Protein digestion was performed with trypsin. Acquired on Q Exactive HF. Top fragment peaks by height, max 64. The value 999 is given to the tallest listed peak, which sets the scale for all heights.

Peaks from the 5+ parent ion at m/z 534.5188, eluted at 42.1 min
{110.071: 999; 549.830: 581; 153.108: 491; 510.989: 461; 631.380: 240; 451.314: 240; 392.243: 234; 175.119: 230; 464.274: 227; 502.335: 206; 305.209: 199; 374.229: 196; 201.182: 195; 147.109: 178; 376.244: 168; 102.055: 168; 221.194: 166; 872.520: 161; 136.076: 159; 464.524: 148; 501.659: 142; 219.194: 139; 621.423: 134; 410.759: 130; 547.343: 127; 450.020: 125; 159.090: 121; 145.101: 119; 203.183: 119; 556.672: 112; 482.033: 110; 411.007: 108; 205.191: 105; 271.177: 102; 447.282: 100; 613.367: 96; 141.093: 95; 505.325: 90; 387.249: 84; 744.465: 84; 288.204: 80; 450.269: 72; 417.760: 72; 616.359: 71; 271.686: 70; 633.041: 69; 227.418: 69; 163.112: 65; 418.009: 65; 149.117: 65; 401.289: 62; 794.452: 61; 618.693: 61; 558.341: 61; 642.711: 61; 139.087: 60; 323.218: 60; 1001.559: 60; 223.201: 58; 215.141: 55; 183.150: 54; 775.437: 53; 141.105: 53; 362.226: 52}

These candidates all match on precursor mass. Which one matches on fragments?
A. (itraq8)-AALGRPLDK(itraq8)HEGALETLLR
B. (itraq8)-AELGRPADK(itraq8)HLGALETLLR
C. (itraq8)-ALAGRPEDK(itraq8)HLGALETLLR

The answer is A, (itraq8)-AALGRPLDK(itraq8)HEGALETLLR.

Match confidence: very strong
Fragment matches:
110.071 H immonium
549.830 b8++
510.989 b9+++
631.380 y5
175.119 y1
502.335 y4
305.209 tag ion
376.244 b1
102.055 E immonium
872.520 y8
556.672 b10+++
271.177 y2-NH3
447.282 b2
613.367 y5-H2O
387.249 b5++
744.465 y6
288.204 y2
401.289 y3
794.452 b17+++
618.693 b12+++
1001.559 y9